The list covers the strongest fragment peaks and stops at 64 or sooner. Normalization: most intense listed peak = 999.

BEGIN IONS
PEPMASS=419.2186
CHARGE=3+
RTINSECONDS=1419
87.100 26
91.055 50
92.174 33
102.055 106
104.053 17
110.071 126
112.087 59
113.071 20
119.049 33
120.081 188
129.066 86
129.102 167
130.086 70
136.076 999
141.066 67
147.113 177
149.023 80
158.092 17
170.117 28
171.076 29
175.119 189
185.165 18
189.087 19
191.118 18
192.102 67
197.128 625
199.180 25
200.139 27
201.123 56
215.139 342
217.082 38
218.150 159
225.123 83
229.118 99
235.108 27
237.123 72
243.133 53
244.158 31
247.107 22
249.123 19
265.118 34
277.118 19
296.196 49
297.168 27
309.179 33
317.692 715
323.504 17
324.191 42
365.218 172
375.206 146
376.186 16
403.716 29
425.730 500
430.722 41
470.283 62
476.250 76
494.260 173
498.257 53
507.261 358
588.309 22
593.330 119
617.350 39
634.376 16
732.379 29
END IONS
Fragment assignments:
175.119: y1
244.158: y4 2+
634.376: y5
317.692: y5 2+
375.206: y6 2+
425.730: y7 2+
507.261: y8 2+
243.133: b2
158.092: y1-NH3
470.283: y4-NH3
617.350: y5-NH3
309.179: y5-NH3 2+
732.379: y6-NH3
498.257: y8-H2O 2+
225.123: b2-H2O
102.055: a1
215.139: a2
189.087: TD-CO internal
217.082: TD internal
237.123: YT-CO internal
247.107: YT-H2O internal
265.118: YT internal
112.087: imm R-NH3
120.081: imm F
136.076: imm Y
Interpretation: ELYTDFGVRR [99%]
PTMs: none; Formula: C56H86N16O17; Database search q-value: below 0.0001; Source protein: Acetate kinase (ackA, B6ESI8); Taxon: Aliivibrio salmonicida; Precursor neutral mass: 1254.634 Da; Residues the ladder does not order: E1-L2, G7-R9

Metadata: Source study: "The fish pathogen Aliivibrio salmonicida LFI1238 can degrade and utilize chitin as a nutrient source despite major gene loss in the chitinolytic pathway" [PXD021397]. The biological source of the sample is Aliivibrio salmonicida LFI1238. The sample: strain: LFI1238; medium: minimal medium with 1% beta-chitin as sole carbon source; time: mid-exponential phase. Digestion: trypsin. The measurements used Q Exactive as the mass spectrometer and HCD for fragmentation.